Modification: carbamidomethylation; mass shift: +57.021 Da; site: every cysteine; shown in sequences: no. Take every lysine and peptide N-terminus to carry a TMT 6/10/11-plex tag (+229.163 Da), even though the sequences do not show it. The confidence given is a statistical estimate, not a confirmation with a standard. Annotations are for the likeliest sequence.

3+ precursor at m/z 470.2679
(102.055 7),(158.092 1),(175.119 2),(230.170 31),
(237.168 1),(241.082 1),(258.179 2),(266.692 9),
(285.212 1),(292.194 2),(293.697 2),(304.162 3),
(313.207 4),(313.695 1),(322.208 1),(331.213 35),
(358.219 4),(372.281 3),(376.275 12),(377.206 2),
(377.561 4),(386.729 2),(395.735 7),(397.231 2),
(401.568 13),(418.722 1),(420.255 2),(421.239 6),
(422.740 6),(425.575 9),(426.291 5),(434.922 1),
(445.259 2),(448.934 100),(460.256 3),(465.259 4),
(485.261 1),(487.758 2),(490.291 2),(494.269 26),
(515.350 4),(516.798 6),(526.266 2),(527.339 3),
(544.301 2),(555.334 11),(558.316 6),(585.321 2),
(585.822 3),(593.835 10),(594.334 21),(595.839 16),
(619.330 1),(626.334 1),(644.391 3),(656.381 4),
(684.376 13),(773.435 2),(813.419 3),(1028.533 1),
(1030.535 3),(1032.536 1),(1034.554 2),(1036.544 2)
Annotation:
ion	m/z
Imm-E	102.055
tag ion	230.170
y2-NH3²⁺	258.179
y2²⁺	266.692
y3-H2O²⁺	322.208
y3²⁺	331.213
y1	376.275
b1	377.206
y4-H2O²⁺	386.729
y4²⁺	395.735
b2-CH4SO	426.291
prec-CH4SO³⁺	448.934
y5²⁺	460.256
b2	490.291
y2-NH3	515.350
y6²⁺	516.798
b3-CH4SO	555.334
b3	619.330
y3-NH3	644.391
b4-CH4SO	684.376
y4-NH3	773.435
b5-CH4SO	813.419
Assignment: M[+15.9949]LEEERK
Confidence in the match: near certain, 99%
Calculated mass: 1407.7797 Da | Precursor mass error: +1.5 ppm | Matched intensity: 59% | Bonds covered: 6 of 6 | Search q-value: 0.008 | Precursor neutral mass: 1407.782 Da

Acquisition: Source organism: Rattus norvegicus. Digestion: trypsin. Fragmentation: HCD; instrument: Q Exactive.